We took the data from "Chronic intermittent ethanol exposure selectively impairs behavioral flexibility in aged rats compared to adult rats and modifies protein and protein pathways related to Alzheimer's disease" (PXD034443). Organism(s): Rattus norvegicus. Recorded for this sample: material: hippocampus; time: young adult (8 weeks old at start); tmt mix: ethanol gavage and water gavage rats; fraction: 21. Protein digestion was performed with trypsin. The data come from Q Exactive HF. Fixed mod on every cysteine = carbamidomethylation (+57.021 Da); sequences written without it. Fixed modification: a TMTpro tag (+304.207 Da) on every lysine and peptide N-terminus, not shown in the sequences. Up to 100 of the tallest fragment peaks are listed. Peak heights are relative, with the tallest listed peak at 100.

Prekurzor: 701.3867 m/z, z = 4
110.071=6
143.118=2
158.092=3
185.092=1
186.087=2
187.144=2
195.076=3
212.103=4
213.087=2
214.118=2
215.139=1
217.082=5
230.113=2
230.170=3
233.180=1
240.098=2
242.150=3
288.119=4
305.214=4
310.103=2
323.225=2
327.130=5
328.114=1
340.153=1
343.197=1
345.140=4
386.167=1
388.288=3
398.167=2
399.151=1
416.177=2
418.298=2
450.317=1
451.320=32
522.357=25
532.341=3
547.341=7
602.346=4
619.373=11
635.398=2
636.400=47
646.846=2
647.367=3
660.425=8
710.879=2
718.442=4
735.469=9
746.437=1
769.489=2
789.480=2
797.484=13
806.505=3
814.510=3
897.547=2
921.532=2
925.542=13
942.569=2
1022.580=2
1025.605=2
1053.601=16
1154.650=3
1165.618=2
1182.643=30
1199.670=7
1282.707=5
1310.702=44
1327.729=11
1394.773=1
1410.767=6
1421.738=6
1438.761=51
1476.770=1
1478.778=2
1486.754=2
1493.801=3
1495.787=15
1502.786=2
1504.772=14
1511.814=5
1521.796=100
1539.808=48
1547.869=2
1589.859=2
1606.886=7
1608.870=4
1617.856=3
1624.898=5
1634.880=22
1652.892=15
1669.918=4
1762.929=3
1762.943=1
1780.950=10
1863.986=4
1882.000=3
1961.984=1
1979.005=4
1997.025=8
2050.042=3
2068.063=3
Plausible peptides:
  LELHQQEQQTLQTDAVNAK 99%
Modifications: only the fixed ones
Molecular formula: C108[13C]14H202N30[15N]4O40
Precursor mass error: +0.3 ppm
Backbone bonds with an ion: 18 of 18
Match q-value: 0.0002
Protein match: Transmembrane and coiled-coil domain family 3 (Tmcc3, A0ABK0LNJ4)
Stretches of unproven order: none
What each peak is:
- 110.07: immonium H
- 158.09: internal NA-CO
- 186.09: internal NA
- 187.14: internal TL-CO
- 212.10: internal QT-H2O
- 214.12: internal VN
- 215.14: internal TL
- 217.08: internal TD
- 230.11: internal QT
- 242.15: internal LQ
- 288.12: internal TDA
- 305.21: cleaved tag
- 327.13: internal QTD-H2O
- 343.20: internal QTL
- 345.14: internal QTD
- 386.17: internal QQE
- 416.18: internal QTDA
- 418.30: b1+
- 451.32: y1+
- 522.36: y2+
- 547.34: b2+
- 619.37: y3-NH3+
- 636.40: y3+
- 646.85: b8-H2O++
- 660.43: b3+
- 710.88: b9-H2O++
- 718.44: y4-NH3+
- 735.47: y4+
- 769.49: a4+
- 789.48: y5-NH3+
- 797.48: b4+
- 806.51: y5+
- 897.55: a5+
- 921.53: y6+
- 925.54: b5+
- 1022.58: y7+
- 1025.61: a6+
- 1053.60: b6+
- 1154.65: a7+
- 1165.62: b7-NH3+
- 1182.64: b7+
- 1282.71: a8+
- 1310.70: b8+
- 1410.77: a9+
- 1421.74: b9-NH3+
- 1438.76: b9+
- 1511.81: a10+
- 1521.80: b10-H2O+
- 1539.81: b10+
- 1624.90: a11+
- 1634.88: b11-H2O+
- 1652.89: b11+
- 1762.94: b12-H2O+
- 1780.95: b12+
- 1863.99: b13-H2O+
- 1882.00: b13+
- 1979.01: b14-H2O+
- 1997.03: b14+
- 2050.04: b15-H2O+
- 2068.06: b15+